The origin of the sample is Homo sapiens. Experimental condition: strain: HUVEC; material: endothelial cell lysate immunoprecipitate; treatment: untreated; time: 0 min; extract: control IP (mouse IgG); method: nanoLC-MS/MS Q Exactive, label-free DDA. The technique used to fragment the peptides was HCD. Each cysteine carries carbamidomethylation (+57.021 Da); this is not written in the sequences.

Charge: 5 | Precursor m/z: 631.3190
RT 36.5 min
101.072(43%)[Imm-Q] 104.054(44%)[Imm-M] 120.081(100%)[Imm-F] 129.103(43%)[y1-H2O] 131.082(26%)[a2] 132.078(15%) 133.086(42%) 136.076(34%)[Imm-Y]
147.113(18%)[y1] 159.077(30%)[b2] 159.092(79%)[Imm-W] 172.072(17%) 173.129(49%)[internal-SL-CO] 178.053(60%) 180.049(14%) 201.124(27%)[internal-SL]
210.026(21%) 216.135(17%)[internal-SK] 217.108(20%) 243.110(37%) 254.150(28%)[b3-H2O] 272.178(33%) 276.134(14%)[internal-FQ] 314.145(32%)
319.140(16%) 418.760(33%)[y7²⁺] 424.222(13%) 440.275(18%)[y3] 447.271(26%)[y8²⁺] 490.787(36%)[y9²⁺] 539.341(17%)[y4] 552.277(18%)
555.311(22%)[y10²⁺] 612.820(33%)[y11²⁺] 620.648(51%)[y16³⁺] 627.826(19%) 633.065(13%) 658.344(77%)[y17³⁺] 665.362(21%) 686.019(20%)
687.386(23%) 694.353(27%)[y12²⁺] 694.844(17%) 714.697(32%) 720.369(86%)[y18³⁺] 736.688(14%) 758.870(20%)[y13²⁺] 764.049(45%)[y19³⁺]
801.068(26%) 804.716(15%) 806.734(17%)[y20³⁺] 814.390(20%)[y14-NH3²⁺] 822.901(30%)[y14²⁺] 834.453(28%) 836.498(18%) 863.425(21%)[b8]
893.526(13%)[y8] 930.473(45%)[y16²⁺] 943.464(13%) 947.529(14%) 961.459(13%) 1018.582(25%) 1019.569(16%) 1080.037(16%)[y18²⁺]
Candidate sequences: {"ASLSTFQQMWISKQEYDESGPSIVHRK": "99%"}
PTMs: none | Share of listed intensity explained: 64% | Cleavages seen: 17 of 26 | Measured neutral mass: 3151.559 Da | Residues whose order the peaks leave open: A1-S2, L3-Q7, S12-K13, P21-I23, H25-R26